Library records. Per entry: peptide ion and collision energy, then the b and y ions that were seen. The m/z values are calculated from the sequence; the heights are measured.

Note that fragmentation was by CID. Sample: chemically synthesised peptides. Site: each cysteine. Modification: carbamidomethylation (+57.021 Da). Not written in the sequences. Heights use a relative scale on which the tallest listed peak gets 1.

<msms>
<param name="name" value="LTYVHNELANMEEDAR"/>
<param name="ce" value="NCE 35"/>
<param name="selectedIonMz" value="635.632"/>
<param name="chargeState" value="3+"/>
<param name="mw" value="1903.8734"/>
<mz_array>215.139 246.156 310.138 361.183 375.658 429.211 432.679 468.198 477.271 485.753 490.226 521.272 524.740 578.293 589.261 614.330 619.268 643.814 646.283 708.335 714.812 728.373 750.309 764.346 772.856 830.370 845.878 857.415 864.352 865.888 896.402 935.389 970.499 1041.536 1048.473 1155.579</mz_array>
<intensity_array>0.06 0.22 0.02 0.10 0.12 0.07 0.14 0.09 0.09 0.18 0.47 0.27 0.02 0.25 0.02 0.07 1.00 0.13 0.11 0.29 0.04 0.02 0.35 0.10 0.03 0.21 0.66 0.14 0.37 0.20 0.09 0.16 0.14 0.21 0.02 0.08</intensity_array>
<ann>"b(2)" "y(2)" "y(5) 2+" "y(3)" "y(6) 2+" "b(7) 2+" "y(7) 2+" "y(8) 2+" "b(4)" "b(8) 2+" "y(4)" "b(9) 2+" "y(9) 2+" "b(10) 2+" "y(10) 2+" "b(5)" "y(5)" "b(11) 2+" "y(11) 2+" "b(12) 2+" "y(12) 2+" "b(6)" "y(6)" "y(13) 2+" "b(13) 2+" "b(14) 2+" "y(14) 2+" "b(7)" "y(7)" "b(15) 2+" "y(15) 2+" "y(8)" "b(8)" "b(9)" "y(9)" "b(10)"</ann>
</msms>

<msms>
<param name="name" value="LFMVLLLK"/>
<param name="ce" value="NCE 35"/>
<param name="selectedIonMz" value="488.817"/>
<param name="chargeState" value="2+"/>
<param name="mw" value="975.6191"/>
<mz_array>260.197 261.160 358.741 373.281 392.200 432.275 585.433 604.353 716.474 717.437 830.521 863.542</mz_array>
<intensity_array>0.03 0.32 0.03 0.04 0.05 0.03 0.13 0.03 1.00 0.34 0.04 0.06</intensity_array>
<ann>"y(2)" "b(2)" "y(6) 2+" "y(3)" "b(3)" "y(7) 2+" "y(5)" "b(5)" "y(6)" "b(6)" "b(7)" "y(7)"</ann>
</msms>

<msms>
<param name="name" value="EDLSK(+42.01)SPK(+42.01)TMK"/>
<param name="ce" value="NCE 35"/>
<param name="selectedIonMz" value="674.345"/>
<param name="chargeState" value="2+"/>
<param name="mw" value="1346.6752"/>
<mz_array>245.077 278.153 358.161 379.201 445.193 452.252 495.768 549.307 552.310 615.298 646.359 702.330 733.391 903.497 969.489 990.529 1070.536 1103.613 1201.577</mz_array>
<intensity_array>0.03 0.03 0.03 0.12 0.03 0.04 0.14 0.01 0.20 0.14 0.50 0.06 1.00 0.20 0.04 0.20 0.02 0.01 0.03</intensity_array>
<ann>"b(2)" "y(2)" "b(3)" "y(3)" "b(4)" "y(7) 2+" "y(8) 2+" "y(4)" "y(9) 2+" "b(5)" "y(5)" "b(6)" "y(6)" "y(7)" "b(8)" "y(8)" "b(9)" "y(9)" "b(10)"</ann>
</msms>

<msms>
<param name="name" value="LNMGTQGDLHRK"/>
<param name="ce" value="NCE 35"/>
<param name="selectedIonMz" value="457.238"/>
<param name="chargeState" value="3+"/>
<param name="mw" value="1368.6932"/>
<mz_array>228.134 277.182 359.175 363.206 427.236 440.273 477.759 506.270 571.790 612.301 628.812</mz_array>
<intensity_array>0.15 0.03 0.03 0.01 0.05 0.03 0.11 0.42 1.00 0.01 0.18</intensity_array>
<ann>"b(2)" "y(4) 2+" "b(3)" "y(6) 2+" "y(7) 2+" "y(3)" "y(8) 2+" "y(9) 2+" "y(10) 2+" "b(11) 2+" "y(11) 2+"</ann>
</msms>

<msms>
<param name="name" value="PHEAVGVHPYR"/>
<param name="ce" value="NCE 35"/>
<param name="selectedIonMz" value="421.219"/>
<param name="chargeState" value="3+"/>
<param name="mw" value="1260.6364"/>
<mz_array>175.119 218.121 235.119 286.651 336.185 338.182 364.162 414.212 435.199 449.748 514.270 534.267 544.270 572.294 582.799 591.289 671.362 690.357 728.384 827.452 898.489</mz_array>
<intensity_array>0.03 0.02 0.43 0.19 0.02 0.02 0.12 0.53 0.62 0.14 1.00 0.02 0.01 0.14 0.17 0.06 0.01 0.20 0.05 0.02 0.01</intensity_array>
<ann>"y(1)" "y(3) 2+" "b(2)" "y(4) 2+" "y(5) 2+" "y(2)" "b(3)" "b(8) 2+" "b(4)" "y(8) 2+" "y(9) 2+" "b(5)" "b(10) 2+" "y(4)" "y(10) 2+" "b(6)" "y(5)" "b(7)" "y(6)" "y(7)" "y(8)"</ann>
</msms>

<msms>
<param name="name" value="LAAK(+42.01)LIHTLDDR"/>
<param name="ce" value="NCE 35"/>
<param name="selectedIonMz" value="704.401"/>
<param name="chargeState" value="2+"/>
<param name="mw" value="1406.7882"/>
<mz_array>256.166 290.146 395.253 405.173 426.271 445.777 491.769 502.319 518.257 539.355 559.832 576.822 612.341 617.346 619.305 647.859 652.439 756.363 789.498 869.448 890.546 982.532 1003.630 1118.657 1152.637 1223.674 1233.684</mz_array>
<intensity_array>0.04 0.56 0.14 0.07 0.18 0.01 0.02 0.02 0.10 0.24 0.07 0.15 0.43 0.02 0.42 0.17 0.21 0.90 0.30 0.61 0.12 0.47 0.08 1.00 0.05 0.05 0.21</intensity_array>
<ann>"b(3)" "y(2)" "b(7) 2+" "y(3)" "b(4)" "b(8) 2+" "y(8) 2+" "b(9) 2+" "y(4)" "b(5)" "b(10) 2+" "y(9) 2+" "y(10) 2+" "b(11) 2+" "y(5)" "y(11) 2+" "b(6)" "y(6)" "b(7)" "y(7)" "b(8)" "y(8)" "b(9)" "b(10)" "y(9)" "y(10)" "b(11)"</ann>
</msms>

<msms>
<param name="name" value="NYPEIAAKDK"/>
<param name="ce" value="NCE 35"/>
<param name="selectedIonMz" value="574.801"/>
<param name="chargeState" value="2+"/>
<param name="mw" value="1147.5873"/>
<mz_array>262.140 278.114 375.166 390.235 436.248 461.272 504.209 517.779 532.309 645.393 774.436 871.488 887.462 1002.489</mz_array>
<intensity_array>0.02 0.12 0.02 0.01 0.45 0.04 0.02 0.11 0.03 0.04 0.02 1.00 0.02 0.02</intensity_array>
<ann>"y(2)" "b(2)" "b(3)" "y(3)" "y(8) 2+" "y(4)" "b(4)" "y(9) 2+" "y(5)" "y(6)" "y(7)" "y(8)" "b(8)" "b(9)"</ann>
</msms>

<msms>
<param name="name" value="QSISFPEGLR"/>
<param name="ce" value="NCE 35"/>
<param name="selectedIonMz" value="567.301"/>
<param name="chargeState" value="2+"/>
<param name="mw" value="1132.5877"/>
<mz_array>175.119 216.098 286.164 288.203 329.182 345.224 359.698 403.214 416.214 459.756 474.267 571.320 718.388 789.378 805.420 918.504 959.483 1005.536</mz_array>
<intensity_array>0.09 0.11 0.06 0.04 0.19 0.55 0.06 0.02 0.08 0.11 0.13 0.42 0.70 0.04 1.00 0.38 0.04 0.04</intensity_array>
<ann>"y(1)" "b(2)" "y(5) 2+" "y(2)" "b(3)" "y(3)" "y(6) 2+" "y(7) 2+" "b(4)" "y(8) 2+" "y(4)" "y(5)" "y(6)" "b(7)" "y(7)" "y(8)" "b(9)" "y(9)"</ann>
</msms>

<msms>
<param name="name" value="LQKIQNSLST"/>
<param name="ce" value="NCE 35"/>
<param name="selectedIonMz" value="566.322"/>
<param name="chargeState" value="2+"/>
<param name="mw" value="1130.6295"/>
<mz_array>207.098 242.150 320.182 370.245 407.214 445.751 463.277 483.329 506.793 509.780 521.257 611.388 649.315 725.430 762.399 812.462 890.494 925.547 1012.579</mz_array>
<intensity_array>0.16 0.24 0.04 0.18 0.08 0.08 0.14 0.29 1.00 0.08 0.29 0.39 0.16 0.18 0.18 0.10 0.57 0.59 0.10</intensity_array>
<ann>"y(2)" "b(2)" "y(3)" "b(3)" "y(4)" "y(8) 2+" "b(8) 2+" "b(4)" "b(9) 2+" "y(9) 2+" "y(5)" "b(5)" "y(6)" "b(6)" "y(7)" "b(7)" "y(8)" "b(8)" "b(9)"</ann>
</msms>